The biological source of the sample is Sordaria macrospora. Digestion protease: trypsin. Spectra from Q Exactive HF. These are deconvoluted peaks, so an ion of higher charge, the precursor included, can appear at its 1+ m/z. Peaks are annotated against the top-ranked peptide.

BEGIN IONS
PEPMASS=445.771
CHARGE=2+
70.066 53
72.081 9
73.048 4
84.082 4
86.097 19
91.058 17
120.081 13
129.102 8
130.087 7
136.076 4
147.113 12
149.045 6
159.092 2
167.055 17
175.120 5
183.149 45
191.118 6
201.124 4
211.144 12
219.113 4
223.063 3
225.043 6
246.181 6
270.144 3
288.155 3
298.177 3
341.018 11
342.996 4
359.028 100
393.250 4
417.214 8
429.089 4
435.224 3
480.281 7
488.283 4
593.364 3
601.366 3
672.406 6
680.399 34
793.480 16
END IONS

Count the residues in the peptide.
Length: 8 residues.

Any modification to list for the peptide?
No modifications to list.

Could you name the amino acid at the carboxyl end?
Lysine (K).

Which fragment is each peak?
mz,ion
147.113,y1
246.181,y2
393.250,y3
480.281,y4
593.364,y5
680.399,y6
793.480,y7
211.144,b2
298.177,b3
129.102,y1-18
130.087,y1-17
183.149,a2
201.124,internal-LS
270.144,internal-SLS-18
288.155,internal-SLS
435.224,internal-SLSF
70.066,immonium P
72.081,immonium V
84.082,immonium K-17
86.097,immonium L/I
120.081,immonium F

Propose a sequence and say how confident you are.
PLSLSFVK
Conf.: 99%

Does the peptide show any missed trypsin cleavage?
No, none.

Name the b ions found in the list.
b2 and b3.

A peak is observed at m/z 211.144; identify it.
The signal at m/z 211.144 corresponds to b2, namely the first 2 residues (PL), charge 1+.